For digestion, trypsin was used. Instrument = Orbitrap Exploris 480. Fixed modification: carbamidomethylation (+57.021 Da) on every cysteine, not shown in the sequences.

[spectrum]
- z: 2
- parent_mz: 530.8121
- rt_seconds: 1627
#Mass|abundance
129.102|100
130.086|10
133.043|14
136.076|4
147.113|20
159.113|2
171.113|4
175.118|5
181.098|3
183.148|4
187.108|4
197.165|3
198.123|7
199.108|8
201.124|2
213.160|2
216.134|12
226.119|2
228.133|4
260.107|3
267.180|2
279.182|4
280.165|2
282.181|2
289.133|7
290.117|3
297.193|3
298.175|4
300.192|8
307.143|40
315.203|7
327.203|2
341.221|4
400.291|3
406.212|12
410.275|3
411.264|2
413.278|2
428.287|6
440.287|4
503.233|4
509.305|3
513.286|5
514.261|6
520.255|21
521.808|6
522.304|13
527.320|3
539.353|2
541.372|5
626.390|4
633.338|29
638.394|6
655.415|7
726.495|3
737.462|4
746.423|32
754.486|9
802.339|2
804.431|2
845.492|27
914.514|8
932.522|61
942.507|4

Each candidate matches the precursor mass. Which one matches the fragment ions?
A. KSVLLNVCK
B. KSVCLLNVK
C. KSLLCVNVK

Chosen: A (KSVLLNVCK). Matched fragment ions of the b and y series: 15 for A, 7 for B and 5 for C.

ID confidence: very high
Explained peaks: y1 +K = 147.113 | y2 +C = 307.143 | y3 +V = 406.212 | y4 +N = 520.255 | y5 +L = 633.338 | y6 +L = 746.423 | y7 +V = 845.492 | y8 +S = 932.522 | b2 +KS = 216.134 | b3 +V = 315.203 | b4 +L = 428.287 | b5 +L = 541.372 | b6 +N = 655.415 | b7 +V = 754.486 | b8 +C = 914.514 | y1-H2O = 129.102 | y1-NH3 = 130.086 | y2-H2O = 289.133 | y2-NH3 = 290.117 | y4-NH3 = 503.233 | b2-H2O = 198.123 | b2-NH3 = 199.108 | b3-H2O = 297.193 | b3-NH3 = 298.175 | b4-H2O = 410.275 | b4-NH3 = 411.264 | b7-NH3 = 737.462 | a4 = 400.291 | prec-H2O++ = 521.808 | prec-NH3++ = 522.304 | internal SV-CO = 159.113 | internal SV = 187.108 | internal VL = 213.160 | internal LN = 228.133 | internal VC = 260.107 | internal SVL-H2O = 282.181 | internal SVL = 300.192 | internal LNV = 327.203 | internal LLN = 341.221 | internal SVLL = 413.278 | internal VLLN = 440.287 | imm C(cam) = 133.043